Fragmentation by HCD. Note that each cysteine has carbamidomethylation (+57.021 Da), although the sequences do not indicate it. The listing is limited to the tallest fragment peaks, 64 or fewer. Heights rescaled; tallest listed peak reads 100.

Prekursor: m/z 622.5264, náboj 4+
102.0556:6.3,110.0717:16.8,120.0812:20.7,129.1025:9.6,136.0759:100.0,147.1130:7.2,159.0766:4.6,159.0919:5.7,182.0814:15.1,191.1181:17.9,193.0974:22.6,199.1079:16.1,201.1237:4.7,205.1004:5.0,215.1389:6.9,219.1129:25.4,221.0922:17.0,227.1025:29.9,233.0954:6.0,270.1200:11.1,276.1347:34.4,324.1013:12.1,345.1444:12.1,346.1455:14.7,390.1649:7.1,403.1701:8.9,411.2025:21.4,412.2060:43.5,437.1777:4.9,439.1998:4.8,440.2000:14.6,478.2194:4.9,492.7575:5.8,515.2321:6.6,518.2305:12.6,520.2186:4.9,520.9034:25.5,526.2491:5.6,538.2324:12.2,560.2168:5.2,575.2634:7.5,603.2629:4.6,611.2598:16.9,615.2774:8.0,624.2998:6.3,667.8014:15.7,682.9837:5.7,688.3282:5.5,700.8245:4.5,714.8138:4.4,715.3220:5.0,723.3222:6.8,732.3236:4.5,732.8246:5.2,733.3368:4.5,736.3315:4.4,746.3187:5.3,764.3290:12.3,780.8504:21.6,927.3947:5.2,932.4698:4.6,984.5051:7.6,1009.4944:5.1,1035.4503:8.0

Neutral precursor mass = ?
The expression (m/z − 1.00728) × 4 evaluates to 2486.076 Da.

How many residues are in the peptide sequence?
Length: 21 residues.

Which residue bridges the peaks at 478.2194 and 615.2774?
The residue mass of histidine (H) is 137.0589, which matches the gap of 137.0580.

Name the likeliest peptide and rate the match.
1) YCLTPEYPELGEPAHN[Deamidated]HHAHN | very high

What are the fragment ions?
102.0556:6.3 E immonium,110.0717:16.8 H immonium,120.0812:20.7 unassigned,129.1025:9.6 unassigned,136.0759:100.0 Y immonium,147.1130:7.2 unassigned,159.0766:4.6 unassigned,159.0919:5.7 unassigned,182.0814:15.1 unassigned,191.1181:17.9 unassigned,193.0974:22.6 unassigned,199.1079:16.1 internal-TP,201.1237:4.7 unassigned,205.1004:5.0 unassigned,215.1389:6.9 internal-LT,219.1129:25.4 unassigned,221.0922:17.0 unassigned,227.1025:29.9 internal-PE,233.0954:6.0 unassigned,270.1200:11.1 y2,276.1347:34.4 unassigned,324.1013:12.1 b2,345.1444:12.1 unassigned,346.1455:14.7 unassigned,390.1649:7.1 internal-PEY,403.1701:8.9 unassigned,411.2025:21.4 unassigned,412.2060:43.5 unassigned,437.1777:4.9 unassigned,439.1998:4.8 unassigned,440.2000:14.6 unassigned,478.2194:4.9 y4,492.7575:5.8 unassigned,515.2321:6.6 unassigned,518.2305:12.6 y9^2+,520.2186:4.9 b4-H2O,520.9034:25.5 y14^3+,526.2491:5.6 internal-PELGE,538.2324:12.2 b4,560.2168:5.2 unassigned,575.2634:7.5 y15^3+,603.2629:4.6 unassigned,611.2598:16.9 y11^2+,615.2774:8.0 y5,624.2998:6.3 unassigned,667.8014:15.7 y12^2+,682.9837:5.7 unassigned,688.3282:5.5 unassigned,700.8245:4.5 unassigned,714.8138:4.4 unassigned,715.3220:5.0 unassigned,723.3222:6.8 y13-H2O^2+,732.3236:4.5 y13^2+,732.8246:5.2 y13^2+ 13C,733.3368:4.5 unassigned,736.3315:4.4 a6,746.3187:5.3 b6-H2O,764.3290:12.3 b6,780.8504:21.6 y14^2+,927.3947:5.2 b7,932.4698:4.6 unassigned,984.5051:7.6 unassigned,1009.4944:5.1 unassigned,1035.4503:8.0 y9

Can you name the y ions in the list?
y2, y4, y5, y9, y11, y12, y13, y14 and y15.